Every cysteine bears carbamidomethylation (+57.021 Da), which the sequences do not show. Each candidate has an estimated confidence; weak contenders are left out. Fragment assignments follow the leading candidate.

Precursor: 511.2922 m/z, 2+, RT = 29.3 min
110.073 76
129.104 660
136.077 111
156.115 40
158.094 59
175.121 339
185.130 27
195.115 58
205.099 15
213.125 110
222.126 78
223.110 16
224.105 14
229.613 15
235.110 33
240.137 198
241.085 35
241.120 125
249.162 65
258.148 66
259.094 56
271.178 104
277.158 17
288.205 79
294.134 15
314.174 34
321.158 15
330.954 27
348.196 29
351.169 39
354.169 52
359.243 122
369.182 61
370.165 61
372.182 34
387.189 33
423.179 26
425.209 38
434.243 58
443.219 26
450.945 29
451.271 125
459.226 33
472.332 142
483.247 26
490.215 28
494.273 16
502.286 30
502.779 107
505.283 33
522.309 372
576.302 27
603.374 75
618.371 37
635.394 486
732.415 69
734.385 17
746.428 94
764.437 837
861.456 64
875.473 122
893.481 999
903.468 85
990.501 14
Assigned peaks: 136.077 = immonium Y; 158.094 = y1-NH3+; 175.121 = y1+; 185.130 = internal-LA; 235.110 = internal-AY; 240.137 = b2-H2O+; 241.085 = internal-EE-H2O; 241.120 = b2-NH3+; 258.148 = b2+; 259.094 = internal-EE; 271.178 = y2-NH3+; 277.158 = b5-H2O++; 288.205 = y2+; 314.174 = internal-ELA; 348.196 = internal-LAY; 354.169 = internal-EEL-H2O; 369.182 = b3-H2O+; 370.165 = b3-NH3+; 372.182 = internal-EEL; 387.189 = b3+; 434.243 = y3-NH3+; 443.219 = internal-EELA; 451.271 = y3+; 483.247 = b4-NH3+; 502.286 = precursor-H2O++; 502.779 = precursor-NH3++; 505.283 = y4-NH3+; 522.309 = y4+; 618.371 = y5-NH3+; 635.394 = y5+; 734.385 = b6+; 746.428 = y6-H2O+; 764.437 = y6+; 875.473 = y7-H2O+; 893.481 = y7+
Peptide candidates:
1. KEELAYLR (high, 99%)
Modifications: none; Intensity explained: 71%; Cleavages seen: 7 of 7; From protein: Keratin, type I cytoskeletal 16 (KRT16, P08779); Position in protein: 245-252; Protein's organism: Homo sapiens; Order taken from the database: none

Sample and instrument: The origin of the sample is Homo sapiens. How were the ions fragmented? By HCD.